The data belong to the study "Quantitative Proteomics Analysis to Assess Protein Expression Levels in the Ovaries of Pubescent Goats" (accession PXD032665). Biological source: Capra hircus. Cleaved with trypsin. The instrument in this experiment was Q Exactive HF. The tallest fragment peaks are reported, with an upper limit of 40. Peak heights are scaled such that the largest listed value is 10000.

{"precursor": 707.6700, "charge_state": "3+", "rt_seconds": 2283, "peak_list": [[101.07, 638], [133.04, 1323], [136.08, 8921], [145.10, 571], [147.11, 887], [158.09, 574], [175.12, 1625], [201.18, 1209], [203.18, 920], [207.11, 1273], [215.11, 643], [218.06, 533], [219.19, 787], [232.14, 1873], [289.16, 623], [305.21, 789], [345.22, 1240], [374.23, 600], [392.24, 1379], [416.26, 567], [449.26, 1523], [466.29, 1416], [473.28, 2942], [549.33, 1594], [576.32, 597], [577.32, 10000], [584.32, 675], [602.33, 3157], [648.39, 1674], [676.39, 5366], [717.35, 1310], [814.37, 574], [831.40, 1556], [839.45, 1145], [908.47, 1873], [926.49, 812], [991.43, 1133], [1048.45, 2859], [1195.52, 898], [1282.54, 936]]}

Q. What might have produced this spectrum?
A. (+304.21)-SGQVYSFGC(+57.02)NDEGALGR
Assignment confidence: 0.99

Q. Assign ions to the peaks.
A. 577.32 (b3+), 136.08 (imm. Y), 676.39 (b4+), 602.33 (y6+), 473.28 (y5+), 1048.45 (y10+), 232.14 (y2+), 908.47 (b6-H2O+), 648.39 (a4+), 175.12 (y1+), 549.33 (a3+), 831.40 (y8+), 449.26 (b2+), 392.24 (b1+), 133.04 (imm. C(cam)), 717.35 (y7+), 345.22 (y3+), 839.45 (b5+), 991.43 (y9+), 1282.54 (y12+), 1195.52 (y11+), 926.49 (b6+), 305.21 (whole tag), 584.32 (y6-H2O+), 215.11 (y2-NH3+), 101.07 (imm. Q), 814.37 (y8-NH3+), 158.09 (y1-NH3+), 416.26 (y4+), 218.06 (internal GC(+57.02))

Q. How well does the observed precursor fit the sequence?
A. theoretical_mz=707.6706; error=-0.8 ppm.